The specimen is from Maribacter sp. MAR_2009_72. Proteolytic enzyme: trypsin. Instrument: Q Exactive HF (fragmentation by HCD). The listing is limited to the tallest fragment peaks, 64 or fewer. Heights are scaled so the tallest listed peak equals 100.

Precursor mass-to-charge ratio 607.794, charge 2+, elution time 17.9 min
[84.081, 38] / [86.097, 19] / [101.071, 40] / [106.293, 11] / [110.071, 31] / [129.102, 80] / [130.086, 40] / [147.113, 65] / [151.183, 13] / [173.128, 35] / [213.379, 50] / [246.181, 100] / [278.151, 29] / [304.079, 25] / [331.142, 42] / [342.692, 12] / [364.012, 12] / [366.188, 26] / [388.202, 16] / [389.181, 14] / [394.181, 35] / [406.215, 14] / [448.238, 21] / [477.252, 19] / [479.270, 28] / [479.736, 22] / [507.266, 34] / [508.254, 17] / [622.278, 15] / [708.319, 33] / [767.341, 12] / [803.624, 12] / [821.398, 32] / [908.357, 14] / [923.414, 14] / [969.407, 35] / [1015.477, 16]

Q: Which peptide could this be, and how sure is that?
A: {"AGQHIMESDVK": "very high"}

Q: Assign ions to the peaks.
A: y2 (246.18), y1-H2O (129.10), y1 (147.11), y1-NH3 (130.09), a2 (101.07), Imm-K-NH3 (84.08), b9 (969.41), b4 (394.18), b5 (507.27), y6 (708.32), y7 (821.40), Imm-H (110.07), a5 (479.27), a4 (366.19), y8²⁺ (479.74), y4 (448.24), Imm-L/I (86.10), b7 (767.34)

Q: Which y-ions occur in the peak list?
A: y1, y2, y4, y6, y7 and y8.

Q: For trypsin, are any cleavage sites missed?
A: There are none.

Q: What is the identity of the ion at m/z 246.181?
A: It is y2 at m/z 246.181: the last 2 residues (VK), charge 1+.

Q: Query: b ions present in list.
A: b4, b5, b7 and b9.